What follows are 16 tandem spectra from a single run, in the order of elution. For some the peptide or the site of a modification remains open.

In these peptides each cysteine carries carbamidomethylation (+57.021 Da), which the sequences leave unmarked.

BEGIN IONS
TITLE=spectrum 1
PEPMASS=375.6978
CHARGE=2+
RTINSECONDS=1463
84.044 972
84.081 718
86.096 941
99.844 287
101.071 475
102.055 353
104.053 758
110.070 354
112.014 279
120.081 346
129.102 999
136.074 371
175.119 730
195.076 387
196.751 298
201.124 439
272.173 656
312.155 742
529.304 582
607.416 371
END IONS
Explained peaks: none made
Hits: no confident match

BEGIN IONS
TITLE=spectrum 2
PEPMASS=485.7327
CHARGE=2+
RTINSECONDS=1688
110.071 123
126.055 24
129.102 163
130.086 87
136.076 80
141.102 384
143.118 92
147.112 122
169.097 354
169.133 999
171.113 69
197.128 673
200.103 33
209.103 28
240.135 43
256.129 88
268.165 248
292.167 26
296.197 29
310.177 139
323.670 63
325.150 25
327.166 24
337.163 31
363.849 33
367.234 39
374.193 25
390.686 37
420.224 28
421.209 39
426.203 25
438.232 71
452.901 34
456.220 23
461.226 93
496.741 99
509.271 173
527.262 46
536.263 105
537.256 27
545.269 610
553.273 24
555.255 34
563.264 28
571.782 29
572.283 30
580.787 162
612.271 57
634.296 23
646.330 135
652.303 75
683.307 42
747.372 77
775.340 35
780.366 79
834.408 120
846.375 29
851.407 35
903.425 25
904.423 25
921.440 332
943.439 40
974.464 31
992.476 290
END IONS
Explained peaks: none made
Hits: no confident match
Seems to contain ions of: VPVAPASSTHAQYK [z=3] - y1 at 147.112, b2 at 197.128, b3 at 296.197, y2 at 310.177, b4 at 367.234, y3 at 438.232, y4 at 509.271, y5 at 646.330, y7 at 834.408, y8 at 921.440, y9 at 992.476

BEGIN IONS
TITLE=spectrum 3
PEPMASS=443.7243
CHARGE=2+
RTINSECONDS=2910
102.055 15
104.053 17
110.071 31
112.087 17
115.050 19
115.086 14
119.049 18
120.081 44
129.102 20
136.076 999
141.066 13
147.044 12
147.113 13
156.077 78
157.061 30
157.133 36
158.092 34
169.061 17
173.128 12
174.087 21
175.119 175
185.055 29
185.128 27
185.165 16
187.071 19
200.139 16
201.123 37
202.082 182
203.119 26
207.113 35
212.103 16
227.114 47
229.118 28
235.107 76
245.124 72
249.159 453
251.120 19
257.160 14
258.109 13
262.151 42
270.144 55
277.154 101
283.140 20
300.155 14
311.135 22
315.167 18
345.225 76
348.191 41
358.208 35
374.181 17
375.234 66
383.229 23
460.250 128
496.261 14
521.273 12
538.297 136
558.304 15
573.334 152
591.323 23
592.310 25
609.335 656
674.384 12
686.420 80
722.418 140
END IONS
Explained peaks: none made
Hits: not identified

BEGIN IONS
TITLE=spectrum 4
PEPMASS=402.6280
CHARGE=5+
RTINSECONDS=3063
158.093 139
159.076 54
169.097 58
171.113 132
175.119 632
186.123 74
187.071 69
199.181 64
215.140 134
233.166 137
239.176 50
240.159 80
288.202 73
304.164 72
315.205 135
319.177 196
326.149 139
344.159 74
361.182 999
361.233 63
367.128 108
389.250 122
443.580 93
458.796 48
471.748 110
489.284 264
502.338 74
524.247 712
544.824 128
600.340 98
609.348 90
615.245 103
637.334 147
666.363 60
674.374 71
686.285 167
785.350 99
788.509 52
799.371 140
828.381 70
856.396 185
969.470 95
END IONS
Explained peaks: none made
Hits: none found

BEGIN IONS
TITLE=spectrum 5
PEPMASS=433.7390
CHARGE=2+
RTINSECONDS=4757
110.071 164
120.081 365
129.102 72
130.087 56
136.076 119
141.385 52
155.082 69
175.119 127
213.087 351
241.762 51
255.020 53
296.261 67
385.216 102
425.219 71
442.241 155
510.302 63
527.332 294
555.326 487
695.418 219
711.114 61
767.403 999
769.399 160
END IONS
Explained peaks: none made
Hits: unidentified

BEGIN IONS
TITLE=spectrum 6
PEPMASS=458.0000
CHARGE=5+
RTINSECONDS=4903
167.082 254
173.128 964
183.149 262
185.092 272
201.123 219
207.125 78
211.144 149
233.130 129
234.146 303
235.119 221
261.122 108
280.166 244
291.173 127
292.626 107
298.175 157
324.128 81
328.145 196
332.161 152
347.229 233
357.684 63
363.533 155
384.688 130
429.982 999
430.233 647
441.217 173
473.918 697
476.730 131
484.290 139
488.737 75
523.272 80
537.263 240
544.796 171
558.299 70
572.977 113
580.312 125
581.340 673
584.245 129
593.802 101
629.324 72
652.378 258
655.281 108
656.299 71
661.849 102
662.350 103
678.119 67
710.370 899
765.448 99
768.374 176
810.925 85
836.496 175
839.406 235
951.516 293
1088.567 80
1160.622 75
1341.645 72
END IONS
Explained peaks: none made
Hits: not identified
Seems to contain ions of: LPSLPYAHDALAPHISK [z=4] - b2 at 211.144, y2 at 234.146, b3 at 298.175, y3 at 347.229, y4 at 484.290, y5 at 581.340, y6 at 652.378, y8 at 836.496

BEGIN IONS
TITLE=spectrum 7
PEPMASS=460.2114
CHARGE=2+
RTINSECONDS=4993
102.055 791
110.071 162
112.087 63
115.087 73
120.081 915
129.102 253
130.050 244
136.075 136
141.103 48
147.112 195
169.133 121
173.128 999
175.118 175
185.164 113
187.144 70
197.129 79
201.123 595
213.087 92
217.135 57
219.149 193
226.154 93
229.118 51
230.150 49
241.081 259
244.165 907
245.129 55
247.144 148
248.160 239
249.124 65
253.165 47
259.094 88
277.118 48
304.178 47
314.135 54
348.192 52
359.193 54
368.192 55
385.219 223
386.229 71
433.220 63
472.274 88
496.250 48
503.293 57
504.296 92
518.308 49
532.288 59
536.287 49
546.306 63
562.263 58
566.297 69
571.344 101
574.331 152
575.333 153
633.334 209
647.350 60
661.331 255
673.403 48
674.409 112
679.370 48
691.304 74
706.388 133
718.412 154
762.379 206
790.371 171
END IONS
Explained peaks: y1 at 175.118, y5 at 562.263, y6 at 661.331, y7 at 790.371, b2 at 259.094, b2-H2O at 241.081, a1 at 102.055, imm. R-NH3 at 112.087
Hits:
* EEVDSGQR, 50%
* something else, 50%

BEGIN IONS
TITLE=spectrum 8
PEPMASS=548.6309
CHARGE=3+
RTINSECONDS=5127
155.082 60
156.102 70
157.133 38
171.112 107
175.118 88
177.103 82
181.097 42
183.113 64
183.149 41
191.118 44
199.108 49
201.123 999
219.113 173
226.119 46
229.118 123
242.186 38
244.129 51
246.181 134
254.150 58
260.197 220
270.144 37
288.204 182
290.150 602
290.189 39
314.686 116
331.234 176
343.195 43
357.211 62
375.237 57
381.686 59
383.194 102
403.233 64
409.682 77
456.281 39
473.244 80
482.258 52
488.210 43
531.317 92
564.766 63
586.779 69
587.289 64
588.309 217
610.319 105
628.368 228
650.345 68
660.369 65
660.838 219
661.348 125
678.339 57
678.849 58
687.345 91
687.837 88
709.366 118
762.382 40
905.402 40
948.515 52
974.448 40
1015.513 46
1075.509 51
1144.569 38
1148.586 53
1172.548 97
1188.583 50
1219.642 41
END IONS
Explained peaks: y1 at 175.118, y2 at 288.204, y3 at 403.233, y5 at 588.309, y10 at 1188.583, b2 at 229.118, b3 at 357.211, b4 at 456.281, b12++ at 678.849, a2 at 201.123, int(DKV) at 343.195, int(PFDQ) at 488.210
Hits:
* IDKVPFDQIGQDLR, 65%
* something else, 35%

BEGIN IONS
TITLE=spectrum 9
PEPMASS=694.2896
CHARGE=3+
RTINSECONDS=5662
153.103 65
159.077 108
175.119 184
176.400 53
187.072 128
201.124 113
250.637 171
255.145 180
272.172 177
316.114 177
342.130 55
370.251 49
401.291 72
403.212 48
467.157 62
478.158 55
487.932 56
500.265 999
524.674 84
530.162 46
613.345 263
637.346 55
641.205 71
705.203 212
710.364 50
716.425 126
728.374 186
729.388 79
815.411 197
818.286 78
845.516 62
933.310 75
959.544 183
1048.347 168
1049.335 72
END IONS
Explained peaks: none made
Hits: not identified

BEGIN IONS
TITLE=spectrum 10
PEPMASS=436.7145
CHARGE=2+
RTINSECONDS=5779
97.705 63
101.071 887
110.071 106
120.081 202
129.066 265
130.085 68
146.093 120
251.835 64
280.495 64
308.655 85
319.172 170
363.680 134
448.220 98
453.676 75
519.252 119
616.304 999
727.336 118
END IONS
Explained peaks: y3 at 319.172, imm. Q at 101.071
Hits:
* AQPEQSGR, 30%
* something else, 70%

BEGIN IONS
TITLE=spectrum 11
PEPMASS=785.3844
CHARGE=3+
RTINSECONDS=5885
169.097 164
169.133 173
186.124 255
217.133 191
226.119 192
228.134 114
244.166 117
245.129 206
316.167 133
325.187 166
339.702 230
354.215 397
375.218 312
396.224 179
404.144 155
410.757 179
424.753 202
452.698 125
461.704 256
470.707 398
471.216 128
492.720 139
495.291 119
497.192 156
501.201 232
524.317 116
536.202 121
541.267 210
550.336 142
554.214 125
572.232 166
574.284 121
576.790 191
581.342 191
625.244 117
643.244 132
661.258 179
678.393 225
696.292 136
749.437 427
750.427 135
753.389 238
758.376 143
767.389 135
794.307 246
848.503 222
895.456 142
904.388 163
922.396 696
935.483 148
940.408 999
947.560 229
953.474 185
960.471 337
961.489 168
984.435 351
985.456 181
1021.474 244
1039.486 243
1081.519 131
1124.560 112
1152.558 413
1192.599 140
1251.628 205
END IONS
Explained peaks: none made
Hits: no peptide assigned

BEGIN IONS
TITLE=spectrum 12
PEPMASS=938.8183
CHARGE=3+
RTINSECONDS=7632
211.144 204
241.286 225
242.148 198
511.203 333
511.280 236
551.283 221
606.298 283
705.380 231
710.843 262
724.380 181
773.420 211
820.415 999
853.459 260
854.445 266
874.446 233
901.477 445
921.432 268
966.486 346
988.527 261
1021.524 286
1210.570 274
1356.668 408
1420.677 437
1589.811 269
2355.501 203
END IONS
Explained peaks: none made
Hits: unassigned

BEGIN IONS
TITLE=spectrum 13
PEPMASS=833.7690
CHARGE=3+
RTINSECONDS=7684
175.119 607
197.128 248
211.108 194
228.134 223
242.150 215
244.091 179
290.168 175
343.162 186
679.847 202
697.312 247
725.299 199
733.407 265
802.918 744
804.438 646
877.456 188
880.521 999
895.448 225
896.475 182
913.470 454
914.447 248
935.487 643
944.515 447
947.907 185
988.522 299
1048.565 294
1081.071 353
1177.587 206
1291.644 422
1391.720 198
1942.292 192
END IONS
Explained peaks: y1 at 175.119, y6 at 733.407, y7 at 804.438, y8 at 935.487, y9 at 1048.565, y10 at 1177.587, y11 at 1291.644, b8 at 913.470, b2-H2O at 211.108, b8-H2O at 895.448, int(PV) at 197.128, int(NL) at 228.134, int(NE) at 244.091, int(VNE) at 343.162
Hits:
* EVKVEEAQPVVNELMASNLIMR, 90%

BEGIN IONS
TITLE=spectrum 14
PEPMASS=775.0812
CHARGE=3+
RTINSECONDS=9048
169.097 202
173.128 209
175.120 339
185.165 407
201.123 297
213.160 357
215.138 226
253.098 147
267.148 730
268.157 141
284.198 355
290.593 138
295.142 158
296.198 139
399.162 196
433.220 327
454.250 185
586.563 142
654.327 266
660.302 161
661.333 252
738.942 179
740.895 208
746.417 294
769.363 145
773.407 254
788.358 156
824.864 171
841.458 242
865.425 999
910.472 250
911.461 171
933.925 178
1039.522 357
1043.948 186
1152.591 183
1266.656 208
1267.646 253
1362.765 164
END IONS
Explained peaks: y1 at 175.120, y7 at 773.407, y8 at 910.472, y9 at 1039.522, y10 at 1152.591, y11 at 1266.656, y13++ at 740.895, b3-H2O at 399.162
Hits:
* WTEIISLTINLEHAGDLIER, 90%

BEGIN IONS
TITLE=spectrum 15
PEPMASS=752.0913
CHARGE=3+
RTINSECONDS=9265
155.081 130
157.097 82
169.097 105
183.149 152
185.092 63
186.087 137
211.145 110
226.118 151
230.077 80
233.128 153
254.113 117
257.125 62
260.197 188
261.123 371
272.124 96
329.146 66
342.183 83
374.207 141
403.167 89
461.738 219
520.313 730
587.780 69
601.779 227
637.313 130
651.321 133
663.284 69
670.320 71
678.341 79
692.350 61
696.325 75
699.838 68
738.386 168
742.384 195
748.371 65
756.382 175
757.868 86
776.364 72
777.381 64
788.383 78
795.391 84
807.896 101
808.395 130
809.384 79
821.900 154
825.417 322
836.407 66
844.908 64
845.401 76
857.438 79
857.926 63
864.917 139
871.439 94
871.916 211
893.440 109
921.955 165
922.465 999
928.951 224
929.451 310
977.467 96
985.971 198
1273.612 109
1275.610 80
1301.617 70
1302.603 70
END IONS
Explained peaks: none made
Hits: none found

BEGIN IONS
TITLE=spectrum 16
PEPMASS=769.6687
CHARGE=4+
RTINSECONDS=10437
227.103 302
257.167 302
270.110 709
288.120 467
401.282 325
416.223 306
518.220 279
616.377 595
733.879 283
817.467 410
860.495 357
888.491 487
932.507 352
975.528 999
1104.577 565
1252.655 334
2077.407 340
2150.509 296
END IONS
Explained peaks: y3 at 401.282, y5 at 616.377, y7 at 860.495, y11 at 1252.655, int(ETG-H2O) at 270.110, int(ETG) at 288.120
Hits:
* SILLQIILEEETGGVPMFSSAMLSQIIR, 60%
* something else, 40%

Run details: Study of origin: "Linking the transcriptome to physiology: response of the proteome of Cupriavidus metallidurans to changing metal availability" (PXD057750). The sample was taken from Cupriavidus metallidurans CH34. The sample: medium: Tris-buffered mineral salt medium with sodium gluconate. The digest was prepared with trypsin. These are HCD spectra acquired on Orbitrap Exploris 480.